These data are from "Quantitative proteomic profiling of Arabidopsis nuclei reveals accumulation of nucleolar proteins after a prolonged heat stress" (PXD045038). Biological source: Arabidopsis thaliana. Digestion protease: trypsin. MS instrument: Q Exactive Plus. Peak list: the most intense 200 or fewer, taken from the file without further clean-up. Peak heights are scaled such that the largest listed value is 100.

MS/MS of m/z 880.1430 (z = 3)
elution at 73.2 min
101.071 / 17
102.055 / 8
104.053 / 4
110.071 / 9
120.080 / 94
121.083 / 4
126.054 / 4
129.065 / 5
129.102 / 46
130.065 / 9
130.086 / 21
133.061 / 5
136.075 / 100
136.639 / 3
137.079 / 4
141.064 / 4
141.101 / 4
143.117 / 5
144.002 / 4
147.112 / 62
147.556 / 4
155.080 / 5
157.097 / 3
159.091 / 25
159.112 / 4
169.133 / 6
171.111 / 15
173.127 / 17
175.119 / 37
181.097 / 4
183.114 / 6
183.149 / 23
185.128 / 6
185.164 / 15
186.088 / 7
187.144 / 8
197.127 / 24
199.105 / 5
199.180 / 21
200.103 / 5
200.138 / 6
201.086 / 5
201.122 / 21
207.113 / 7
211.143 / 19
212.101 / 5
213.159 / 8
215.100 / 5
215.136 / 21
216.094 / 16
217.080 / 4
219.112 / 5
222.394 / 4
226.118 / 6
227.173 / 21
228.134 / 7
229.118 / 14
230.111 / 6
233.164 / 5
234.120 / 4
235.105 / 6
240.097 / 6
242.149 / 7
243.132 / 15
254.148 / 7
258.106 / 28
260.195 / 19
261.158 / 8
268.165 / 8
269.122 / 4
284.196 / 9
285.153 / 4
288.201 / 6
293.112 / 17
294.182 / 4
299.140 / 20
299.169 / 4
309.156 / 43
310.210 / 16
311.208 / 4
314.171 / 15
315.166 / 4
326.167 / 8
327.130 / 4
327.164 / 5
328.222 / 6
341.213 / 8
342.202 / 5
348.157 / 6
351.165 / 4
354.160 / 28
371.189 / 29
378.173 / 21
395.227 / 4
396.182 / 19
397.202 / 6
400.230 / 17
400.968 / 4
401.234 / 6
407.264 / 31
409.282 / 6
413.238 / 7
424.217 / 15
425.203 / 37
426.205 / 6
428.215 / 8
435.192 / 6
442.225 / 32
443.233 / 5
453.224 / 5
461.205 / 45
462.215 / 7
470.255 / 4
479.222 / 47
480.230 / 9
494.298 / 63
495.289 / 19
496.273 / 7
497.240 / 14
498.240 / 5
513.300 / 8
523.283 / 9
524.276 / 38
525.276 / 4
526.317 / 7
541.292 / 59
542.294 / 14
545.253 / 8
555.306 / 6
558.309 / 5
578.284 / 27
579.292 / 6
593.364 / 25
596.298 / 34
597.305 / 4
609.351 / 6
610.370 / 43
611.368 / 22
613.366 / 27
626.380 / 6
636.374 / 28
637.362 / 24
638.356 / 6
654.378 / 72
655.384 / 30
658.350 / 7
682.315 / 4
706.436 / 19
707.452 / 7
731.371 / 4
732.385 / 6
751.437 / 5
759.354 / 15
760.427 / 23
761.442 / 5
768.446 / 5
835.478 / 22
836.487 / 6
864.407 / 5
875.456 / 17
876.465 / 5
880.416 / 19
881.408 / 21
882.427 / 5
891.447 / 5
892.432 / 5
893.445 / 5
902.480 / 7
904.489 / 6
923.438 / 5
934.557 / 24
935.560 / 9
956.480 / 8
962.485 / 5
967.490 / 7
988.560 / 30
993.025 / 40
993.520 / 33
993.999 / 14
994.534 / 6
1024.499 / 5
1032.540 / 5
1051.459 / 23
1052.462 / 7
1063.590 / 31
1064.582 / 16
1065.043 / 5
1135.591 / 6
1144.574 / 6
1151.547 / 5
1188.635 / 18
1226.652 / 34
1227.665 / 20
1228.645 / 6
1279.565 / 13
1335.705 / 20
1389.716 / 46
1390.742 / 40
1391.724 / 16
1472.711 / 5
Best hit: QELAVIPPNSTVYYEVELVSFIK
Assignment confidence: confident, 99%
Modified residues: none
Share of listed intensity explained: 57%
Cleavages seen: 17 of 22
Precursor neutral mass: 2637.407 Da
Residues the ladder does not order: Q1-E2, P8-V12
Fragment assignments:
a1: 101.071
Imm-E: 102.055
Imm-F: 120.080
Imm-F iso1: 121.083
y1-H2O: 129.102
y1-NH3: 130.086
Imm-Y: 136.075
Imm-Y iso1: 137.079
int. AV-CO: 143.117
y1: 147.112
int. AV: 171.111
int. TV-CO: 173.127
int. IP-CO: 183.149
int. LA: 185.128
int. VI-CO: 185.164
int. TV: 201.122
int. SF-CO: 207.113
int. IP: 211.143
int. PN: 212.101
int. VI: 213.159
int. EL-CO: 215.136
int. EV: 229.118
a2: 230.111
int. FI-CO: 233.164
int. SF: 235.105
b2-H2O: 240.097
int. EL: 243.132
b2: 258.106
y2: 260.195
int. FI: 261.158
int. LAV: 284.196
int. YE: 293.112
int. PPN: 309.156
int. VIP: 310.210
int. ELA: 314.171
int. YY: 327.130
int. VEL: 342.202
b3-NH3: 354.160
b3: 371.189
int. PPNS: 396.182
y3: 407.264
int. ELAV: 413.238
b4-H2O: 424.217
b4-NH3: 425.203
b4-NH3 iso1: 426.205
b4: 442.225
b4 iso1: 443.233
y4: 494.298
a5: 513.300
b5-H2O: 523.283
b5-NH3: 524.276
b5-NH3 iso1: 525.276
b5: 541.292
b5 iso1: 542.294
y5: 593.364
int. PPNSTV: 596.298
int. PPNSTV iso1: 597.305
a6: 626.380
b6-H2O: 636.374
b6-NH3: 637.362
b6: 654.378
b6 iso1: 655.384
y6: 706.436
b7: 751.437
y7: 835.478
y7 iso1: 836.487
y8: 934.557
y8 iso1: 935.560
y17 2+: 993.025
y17 2+ iso1: 993.520
b10-NH3: 1032.540
y9: 1063.590
y10: 1226.652
y10 iso1: 1227.665
y11: 1389.716